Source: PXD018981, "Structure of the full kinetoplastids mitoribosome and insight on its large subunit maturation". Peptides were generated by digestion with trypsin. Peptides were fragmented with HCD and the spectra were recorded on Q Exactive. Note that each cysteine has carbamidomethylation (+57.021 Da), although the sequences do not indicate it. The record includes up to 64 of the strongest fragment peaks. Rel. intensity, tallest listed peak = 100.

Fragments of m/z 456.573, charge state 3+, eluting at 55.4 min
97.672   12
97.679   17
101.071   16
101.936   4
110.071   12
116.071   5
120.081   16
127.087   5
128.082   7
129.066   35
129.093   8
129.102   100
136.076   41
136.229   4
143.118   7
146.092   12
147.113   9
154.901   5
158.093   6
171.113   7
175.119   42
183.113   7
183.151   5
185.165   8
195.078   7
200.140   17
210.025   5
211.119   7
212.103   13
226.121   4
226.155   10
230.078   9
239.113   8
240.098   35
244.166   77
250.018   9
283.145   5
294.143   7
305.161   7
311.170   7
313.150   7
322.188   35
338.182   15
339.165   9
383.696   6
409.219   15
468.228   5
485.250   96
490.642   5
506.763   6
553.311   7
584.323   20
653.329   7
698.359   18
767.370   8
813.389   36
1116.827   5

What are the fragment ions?
a1 = 101.071, immonium F = 120.081, immonium Y = 136.076, int(VA-CO) = 143.118, y1-NH3 = 158.093, int(VA) = 171.113, y1 = 175.119, int(AK) = 200.140, int(DN) = 230.078, b2-H2O = 239.113, b2-NH3 = 240.098, y2-NH3 = 305.161, y2 = 322.188, b3-H2O = 338.182, b3-NH3 = 339.165, b7-H2O²⁺ = 383.696, b4-H2O = 409.219, y3-NH3 = 468.228, y3 = 485.250, y8²⁺ = 506.763, y4 = 584.323, b6-NH3 = 653.329, y5 = 698.359, b7-NH3 = 767.370, y6 = 813.389

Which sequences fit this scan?
1) QQVAKDNVYFR (prob. 99%)

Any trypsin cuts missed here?
Yes; the enzyme missed 1, after K5.

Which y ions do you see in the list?
y1, y2, y3, y4, y5, y6 and y8.

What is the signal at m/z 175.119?
m/z 175.119 is assigned as y1, that is, the last residue (R), charge 1+.

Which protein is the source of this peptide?
Transmembrane protein (LtaPh_2626200, A0A640KJ70, Leishmania tarentolae), residues 224 to 234.